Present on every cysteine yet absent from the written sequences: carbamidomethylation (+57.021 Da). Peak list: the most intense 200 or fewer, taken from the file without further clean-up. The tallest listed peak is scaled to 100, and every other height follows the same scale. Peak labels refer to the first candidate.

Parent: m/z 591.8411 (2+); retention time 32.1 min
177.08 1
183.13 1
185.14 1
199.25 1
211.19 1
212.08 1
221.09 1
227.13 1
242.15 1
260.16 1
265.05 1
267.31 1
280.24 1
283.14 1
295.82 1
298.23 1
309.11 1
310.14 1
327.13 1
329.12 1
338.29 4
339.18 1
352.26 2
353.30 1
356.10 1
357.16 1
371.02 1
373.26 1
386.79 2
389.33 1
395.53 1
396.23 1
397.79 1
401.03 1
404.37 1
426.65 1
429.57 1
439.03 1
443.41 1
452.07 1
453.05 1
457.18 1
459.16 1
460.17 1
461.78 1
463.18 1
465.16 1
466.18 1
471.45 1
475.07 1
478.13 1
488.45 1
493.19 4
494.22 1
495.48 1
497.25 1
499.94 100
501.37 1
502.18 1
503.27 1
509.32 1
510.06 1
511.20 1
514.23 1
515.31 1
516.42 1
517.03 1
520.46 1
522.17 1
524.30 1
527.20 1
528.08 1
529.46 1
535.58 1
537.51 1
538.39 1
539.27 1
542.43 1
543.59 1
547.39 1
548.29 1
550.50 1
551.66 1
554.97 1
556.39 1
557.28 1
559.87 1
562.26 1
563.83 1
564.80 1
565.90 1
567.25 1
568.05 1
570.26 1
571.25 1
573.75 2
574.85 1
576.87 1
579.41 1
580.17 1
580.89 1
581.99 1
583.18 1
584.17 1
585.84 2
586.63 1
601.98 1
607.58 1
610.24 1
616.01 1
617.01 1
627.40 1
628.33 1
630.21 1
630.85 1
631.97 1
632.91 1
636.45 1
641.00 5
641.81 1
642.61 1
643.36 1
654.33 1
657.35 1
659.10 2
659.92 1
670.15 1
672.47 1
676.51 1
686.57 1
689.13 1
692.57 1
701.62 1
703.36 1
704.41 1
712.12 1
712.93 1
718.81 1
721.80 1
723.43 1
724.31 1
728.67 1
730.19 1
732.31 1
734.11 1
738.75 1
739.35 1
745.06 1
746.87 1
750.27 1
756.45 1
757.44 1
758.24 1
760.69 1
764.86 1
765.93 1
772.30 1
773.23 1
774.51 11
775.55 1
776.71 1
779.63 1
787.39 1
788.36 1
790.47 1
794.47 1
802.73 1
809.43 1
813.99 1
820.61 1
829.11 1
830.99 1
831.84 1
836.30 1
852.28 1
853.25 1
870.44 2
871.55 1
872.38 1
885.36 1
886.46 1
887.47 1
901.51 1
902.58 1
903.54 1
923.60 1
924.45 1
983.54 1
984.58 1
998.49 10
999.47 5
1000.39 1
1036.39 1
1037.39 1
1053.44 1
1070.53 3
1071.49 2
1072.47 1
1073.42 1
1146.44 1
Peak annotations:
493.19: b5-18
494.22: b5-18 isotope
499.94: y9^2
998.49: y9
999.47: y9 isotope
Peptide: AIPNDVLAELK
Match probability: 0.90
Runners-up: none
Mods: none; Formula: C53H91N13O17; Calculated mass: 1181.6656 Da; Error: +1.7 ppm; Backbone bonds with an ion: 1 of 10; Neutral mass: 1181.668 Da; Residues the ladder does not order: A1-I2, P3-K11

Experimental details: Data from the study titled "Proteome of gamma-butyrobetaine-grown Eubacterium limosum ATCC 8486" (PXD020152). The sample was prepared from Eubacterium limosum. The sample: strain: ATCC 8486; genome: CP019962.1; material: cells; treatment: gamma-butyrobetaine as growth substrate; dose: 50 mM; medium: defined anaerobic low salt medium. Proteins were digested with trypsin. The instrument in this experiment was Orbitrap Fusion. Fragments were measured at unit resolution, so match them within 0.5 m/z.